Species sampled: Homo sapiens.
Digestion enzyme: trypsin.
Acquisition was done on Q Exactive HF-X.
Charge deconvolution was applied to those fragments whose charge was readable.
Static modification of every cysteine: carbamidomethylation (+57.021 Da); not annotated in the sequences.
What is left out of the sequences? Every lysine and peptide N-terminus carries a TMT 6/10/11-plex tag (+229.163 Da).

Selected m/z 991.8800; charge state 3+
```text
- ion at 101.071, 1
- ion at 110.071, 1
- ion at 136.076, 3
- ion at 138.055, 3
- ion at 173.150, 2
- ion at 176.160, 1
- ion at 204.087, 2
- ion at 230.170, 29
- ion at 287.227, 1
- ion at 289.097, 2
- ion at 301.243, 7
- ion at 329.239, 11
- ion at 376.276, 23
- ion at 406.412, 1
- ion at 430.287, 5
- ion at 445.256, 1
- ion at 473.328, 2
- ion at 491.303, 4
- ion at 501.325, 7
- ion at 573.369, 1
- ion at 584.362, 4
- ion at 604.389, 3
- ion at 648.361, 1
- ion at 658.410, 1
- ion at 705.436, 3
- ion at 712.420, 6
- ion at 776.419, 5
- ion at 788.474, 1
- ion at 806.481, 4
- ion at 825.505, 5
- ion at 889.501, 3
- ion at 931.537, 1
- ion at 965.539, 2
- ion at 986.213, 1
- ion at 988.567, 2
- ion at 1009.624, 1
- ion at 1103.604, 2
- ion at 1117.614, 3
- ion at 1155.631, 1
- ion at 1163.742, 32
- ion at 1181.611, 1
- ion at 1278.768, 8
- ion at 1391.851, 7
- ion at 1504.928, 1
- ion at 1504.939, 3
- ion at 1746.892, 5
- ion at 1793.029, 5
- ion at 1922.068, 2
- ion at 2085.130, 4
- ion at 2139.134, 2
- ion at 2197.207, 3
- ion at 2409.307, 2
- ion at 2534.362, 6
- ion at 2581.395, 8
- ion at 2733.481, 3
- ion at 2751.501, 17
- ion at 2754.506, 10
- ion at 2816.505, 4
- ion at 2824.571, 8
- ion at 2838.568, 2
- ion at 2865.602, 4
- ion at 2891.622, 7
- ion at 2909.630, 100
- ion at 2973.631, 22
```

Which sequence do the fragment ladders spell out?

The precursor appears at m/z 991.8800 with charge 3+; its neutral mass is 2972.618 Da.

Reading from the C-terminal end, the y series starts at water plus a proton (19.018):
y1 376.276: +357.258 = K(+229.16)
y2 491.303: +115.027 = D
y3 604.389: +113.086 = L/I
y4 705.436: +101.047 = T
y5 806.481: +101.045 = T
y6 1163.742: +357.261 = K(+229.16)
y7 1278.768: +115.026 = D
y8 1391.851: +113.083 = L/I
y9 1504.939: +113.088 = L/I
y11 1793.029: +288.090 = a gap that fits C(+57.02) + Q (order open)
y12 1922.068: +129.039 = E
y13 2085.130: +163.062 = Y
Between the last y ion and the whole peptide (MH+): 888.50 = an open gap

b ions read from the N-terminal end; the starting point is a proton (1.007):
b1 329.239: +328.232 = V with the terminal +229.16
b2 430.287: +101.048 = T
b3 501.325: +71.038 = A
b4 648.361: +147.036 = M(+15.99)
b5 776.419: +128.058 = Q
b6 889.501: +113.082 = L/I
b8 1181.611: +292.110 = a gap that fits E + Y (order open)

Result: VTAM[Oxidation]QLYE<288.090>LLDKTTLDK, incomplete where a mass is shown. Mass does not tell L from I, so L stands for either.

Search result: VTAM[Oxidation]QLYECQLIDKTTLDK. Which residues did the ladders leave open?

- C[Carbamidomethyl]Q: calculated 288.089, observed 288.090
Peptide mass: 2972.617 Da (calculated).

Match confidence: 99%
Annotation: 101.071 [imm. Q] | 136.076 [imm. Y] | 230.170 [intact tag] | 301.243 [a1] | 329.239 [b1] | 376.276 [y1] | 430.287 [b2] | 473.328 [a3] | 491.303 [y2] | 501.325 [b3] | 573.369 [y6-H2O++] | 584.362 [b4-CH4SO] | 604.389 [y3] | 648.361 [b4] | 705.436 [y4] | 712.420 [b5-CH4SO] | 776.419 [b5] | 788.474 [y5-H2O] | 806.481 [y5] | 825.505 [b6-CH4SO] | 889.501 [b6] | 986.213 [precursor-NH3+++] | 988.567 [b7-CH4SO] | 1117.614 [b8-CH4SO] | 1163.742 [y6] | 1181.611 [b8] | 1278.768 [y7] | 1391.851 [y8] | 1504.939 [y9] | 1746.892 [b13-CH4SO] | 1793.029 [y11] | 1922.068 [y12] | 2085.130 [y13] | 2409.307 [y16-CH4SO] | 2534.362 [b18-CH4SO] | 2581.395 [y18-CH4SO] | 2973.631 [precursor]